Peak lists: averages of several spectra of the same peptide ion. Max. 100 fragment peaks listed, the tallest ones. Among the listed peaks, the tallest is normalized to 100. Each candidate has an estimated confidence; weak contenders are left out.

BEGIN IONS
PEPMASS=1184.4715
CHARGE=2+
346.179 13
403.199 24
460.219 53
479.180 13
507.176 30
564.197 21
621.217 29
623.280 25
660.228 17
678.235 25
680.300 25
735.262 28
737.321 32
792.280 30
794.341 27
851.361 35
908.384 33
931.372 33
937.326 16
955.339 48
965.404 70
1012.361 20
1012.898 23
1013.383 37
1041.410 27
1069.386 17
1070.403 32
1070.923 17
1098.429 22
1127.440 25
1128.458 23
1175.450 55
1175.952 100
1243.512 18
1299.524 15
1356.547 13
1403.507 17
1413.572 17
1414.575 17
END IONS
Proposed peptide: DGGGGYGGGGGYGGGGGYGGGGGGYGGGNR
Estimated probability: 99%
Mods: none; Elemental formula: C96H130N34O38; Share of listed intensity explained: 92%; Bonds covered: 23 of 29; Order not shown by the fragments: D1-G2, G28-R30
Assigned peaks:
- y3+, 346.179
- y4+, 403.199
- y5+, 460.219
- y6+, 623.280
- y7+, 680.300
- y8+, 737.321
- y9+, 794.341
- y10+, 851.361
- y11+, 908.384
- y12+, 965.404
- y13+, 1128.458
- y16+, 1299.524
- y17+, 1356.547
- y18+, 1413.572
- y24++, 931.372
- y25++, 1012.898
- y26++, 1041.410
- y28++, 1098.429
- b6+, 507.176
- b7+, 564.197
- b8+, 621.217
- b9+, 678.235
- b10+, 735.262
- b11+, 792.280
- b12+, 955.339
- b13+, 1012.361
- b14+, 1069.386
- b18+, 1403.507
- b9-H2O+, 660.228
- b12-H2O+, 937.326
- a6+, 479.180
- prec-H2O++, 1175.450
- y25++ iso1, 1013.383
- prec-H2O++ iso1, 1175.952
- y18+ iso1, 1414.575

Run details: The sample was sourced from Zea mays. The data were collected using CID fragmentation.